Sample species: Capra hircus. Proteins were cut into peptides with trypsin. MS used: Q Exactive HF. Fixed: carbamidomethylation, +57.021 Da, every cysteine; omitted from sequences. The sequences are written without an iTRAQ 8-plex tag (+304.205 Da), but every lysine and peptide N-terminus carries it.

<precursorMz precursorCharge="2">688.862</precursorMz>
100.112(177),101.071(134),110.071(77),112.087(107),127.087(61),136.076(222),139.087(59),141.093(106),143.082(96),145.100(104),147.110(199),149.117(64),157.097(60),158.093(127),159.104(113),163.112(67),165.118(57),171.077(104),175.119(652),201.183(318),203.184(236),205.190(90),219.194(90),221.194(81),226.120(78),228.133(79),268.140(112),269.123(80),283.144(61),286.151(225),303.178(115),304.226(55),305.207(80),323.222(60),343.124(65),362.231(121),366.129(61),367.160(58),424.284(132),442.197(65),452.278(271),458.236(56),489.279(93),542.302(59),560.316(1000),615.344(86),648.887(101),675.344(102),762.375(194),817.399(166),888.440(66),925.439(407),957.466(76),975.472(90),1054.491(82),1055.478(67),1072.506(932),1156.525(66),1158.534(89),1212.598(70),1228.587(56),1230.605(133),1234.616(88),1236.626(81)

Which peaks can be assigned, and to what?
101.071	imm. Q
112.087	imm. R-NH3
136.076	imm. Y
158.093	y1-NH3
175.119	y1
228.133	internal-VQ
286.151	y2-NH3
303.178	y2
366.129	internal-YSD
424.284	a1
452.278	b1
489.279	y4
542.302	y5-H2O
560.316	y5
615.344	b2
675.344	y6
762.375	y7
817.399	b4
888.440	b5
925.439	y8
957.466	b6-H2O
975.472	b6

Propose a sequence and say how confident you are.
FYSDASVQR
Match probability: 90%

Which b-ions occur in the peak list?
b1, b2, b4, b5 and b6.

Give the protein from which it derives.
Metalloendopeptidase (TLL2, A0A452DUH1), residues 875 to 883 (shared; other genes: 8).